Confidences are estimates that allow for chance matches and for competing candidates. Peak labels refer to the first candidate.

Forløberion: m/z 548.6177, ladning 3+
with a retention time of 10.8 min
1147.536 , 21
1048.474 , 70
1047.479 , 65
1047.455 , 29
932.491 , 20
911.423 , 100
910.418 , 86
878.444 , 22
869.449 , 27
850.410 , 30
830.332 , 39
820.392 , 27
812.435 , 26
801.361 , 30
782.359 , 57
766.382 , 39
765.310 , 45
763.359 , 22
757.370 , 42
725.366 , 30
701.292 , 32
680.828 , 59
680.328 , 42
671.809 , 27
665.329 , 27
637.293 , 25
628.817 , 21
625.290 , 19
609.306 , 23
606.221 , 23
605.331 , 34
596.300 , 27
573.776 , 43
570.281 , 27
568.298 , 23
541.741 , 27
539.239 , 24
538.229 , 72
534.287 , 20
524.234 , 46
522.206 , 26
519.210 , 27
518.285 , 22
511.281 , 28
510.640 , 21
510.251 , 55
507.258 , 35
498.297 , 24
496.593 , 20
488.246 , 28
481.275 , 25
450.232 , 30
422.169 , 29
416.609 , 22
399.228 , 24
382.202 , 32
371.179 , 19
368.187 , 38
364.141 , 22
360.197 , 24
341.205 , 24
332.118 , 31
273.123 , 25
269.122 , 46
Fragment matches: 510.251 [y4]; 782.359 [y7]; 910.418 [y9]; 1047.479 [y10]; 524.234 [y10++]; 573.776 [y11++]; 680.328 [y13++]; 399.228 [b3]; 498.297 [b4]; 671.809 [y13-NH3++]; 757.370 [y14-NH3++]; 382.202 [b3-NH3]; 481.275 [b4-NH3]; 932.491 [b9-NH3]; 680.828 [y13++ M+1]; 1048.474 [y10 M+1]
Sequence: LK(carb)NVVHGASNAYEAK [85%]; or anything else [15%]
Modified residues: carbamylation on K2; Chemical formula: C71H114N22O23; Cleavages seen: 7 of 14; Precursor neutral mass: 1642.831 Da

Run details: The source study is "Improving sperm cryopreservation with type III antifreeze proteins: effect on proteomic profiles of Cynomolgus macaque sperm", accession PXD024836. Sample details: organism: Macaca fascicularis; material: sperm. The digesting enzyme was trypsin. Instrument for these spectra: timsTOF Pro.